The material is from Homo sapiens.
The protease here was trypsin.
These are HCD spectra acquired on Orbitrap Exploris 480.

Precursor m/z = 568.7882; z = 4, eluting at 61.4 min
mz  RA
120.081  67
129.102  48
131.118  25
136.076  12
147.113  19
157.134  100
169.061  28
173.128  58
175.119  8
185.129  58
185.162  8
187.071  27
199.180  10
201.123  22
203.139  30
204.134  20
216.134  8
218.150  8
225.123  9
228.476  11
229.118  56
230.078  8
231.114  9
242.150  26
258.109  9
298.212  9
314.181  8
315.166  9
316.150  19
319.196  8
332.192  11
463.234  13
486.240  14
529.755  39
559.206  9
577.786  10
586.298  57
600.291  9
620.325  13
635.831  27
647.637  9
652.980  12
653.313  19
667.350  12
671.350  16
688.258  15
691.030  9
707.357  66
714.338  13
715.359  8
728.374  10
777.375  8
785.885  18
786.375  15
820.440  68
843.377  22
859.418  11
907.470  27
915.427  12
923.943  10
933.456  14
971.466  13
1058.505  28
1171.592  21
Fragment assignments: immonium F (120.081), y1-H2O (129.102), y1 (147.113), a2 (157.134), internal LS-CO (173.128), b2 (185.129), internal LS (201.123), y2 (204.134), internal SK (216.134), internal DN (230.078), internal LQ (242.150), internal QE (258.109), b3 (298.212), y3-H2O (314.181), y3-NH3 (315.166), y3 (332.192), y4 (463.234), y8²⁺ (486.240), y9²⁺ (529.755), y10-NH3²⁺ (577.786), y10²⁺ (586.298), y5 (600.291), y11²⁺ (635.831), y12²⁺ (671.350), y6 (714.338), y13²⁺ (728.374), y14-NH3²⁺ (777.375), y14²⁺ (785.885), y7 (843.377), y15²⁺ (859.418), y16-NH3²⁺ (915.427), y16²⁺ (923.943), y8 (971.466), y9 (1058.505), y10 (1171.592)
Best hit: ALLQEFDNAVLSKENHMQGK
Estimated probability: 99%
Theoretical neutral mass: 2271.1318 Da | Mass error: -3.5 ppm | Matched intensity: 60% | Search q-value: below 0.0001 | Observed mass: 2271.124 Da